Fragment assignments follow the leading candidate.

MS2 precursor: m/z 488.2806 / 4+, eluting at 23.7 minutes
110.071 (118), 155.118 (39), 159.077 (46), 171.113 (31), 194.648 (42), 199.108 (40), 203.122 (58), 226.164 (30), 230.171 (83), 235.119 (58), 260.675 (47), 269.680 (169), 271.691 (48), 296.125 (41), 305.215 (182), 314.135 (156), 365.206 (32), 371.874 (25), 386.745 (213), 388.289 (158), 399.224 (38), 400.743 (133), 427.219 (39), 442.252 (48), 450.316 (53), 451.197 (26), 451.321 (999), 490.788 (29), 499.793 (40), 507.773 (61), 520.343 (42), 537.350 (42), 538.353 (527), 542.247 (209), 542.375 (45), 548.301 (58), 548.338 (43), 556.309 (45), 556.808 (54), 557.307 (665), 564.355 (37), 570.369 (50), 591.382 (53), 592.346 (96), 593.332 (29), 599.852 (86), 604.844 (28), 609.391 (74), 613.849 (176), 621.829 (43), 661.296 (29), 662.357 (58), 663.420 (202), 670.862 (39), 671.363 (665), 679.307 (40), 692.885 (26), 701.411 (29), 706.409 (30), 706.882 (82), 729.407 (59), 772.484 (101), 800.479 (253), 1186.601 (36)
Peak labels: 110.071 = imm(H), 159.077 = int AS, 171.113 = int PT-CO, 199.108 = int PT, 203.122 = a2, 226.164 = y1 2+, 235.119 = int HP, 260.675 = y2-H2O 2+, 269.680 = y2 2+, 296.125 = int PTD-H2O, 305.215 = intact tag, 314.135 = int PTD, 371.874 = b7 3+, 400.743 = b4 2+, 427.219 = int PTDL, 451.197 = int HPTD, 451.321 = y1, 490.788 = b6-H2O 2+, 499.793 = b6 2+, 520.343 = y2-H2O, 538.353 = y2, 542.247 = int PTDLD, 542.375 = int K(tmtpro)H-CO, 548.301 = b7-H2O 2+, 557.307 = b7 2+, 564.355 = int MK(tmtpro), 570.369 = int K(tmtpro)H, 591.382 = y3-H2O, 604.844 = b8-H2O 2+, 609.391 = y3, 613.849 = b8 2+, 662.357 = b9-H2O 2+, 663.420 = b3, 671.363 = b9 2+, 701.411 = int MK(tmtpro)H, 706.409 = y4-H2O, 706.882 = b10 2+, 772.484 = a4, 800.479 = b4
Best match: VMK(tmtpro)HPTDLDASK(tmtpro) (near certain)
Mods: a TMTpro tag on K3 and a TMTpro tag on K12 | Formula: C73[13C]14H146N18[15N]4O25S | Calculated mass: 1949.0901 Da | Share of listed intensity explained: 79% | Bond coverage: 8 of 11 | Order not fixed by the main ion series: V1-K3, P5-T6

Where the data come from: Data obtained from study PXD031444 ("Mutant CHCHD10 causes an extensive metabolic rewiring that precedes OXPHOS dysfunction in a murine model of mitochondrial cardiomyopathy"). The sample was obtained from Mus musculus. Conditions of this sample: material: heart. The peptides result from digestion with trypsin. For these measurements the instrument was Orbitrap Fusion Lumos and fragmentation was done by HCD.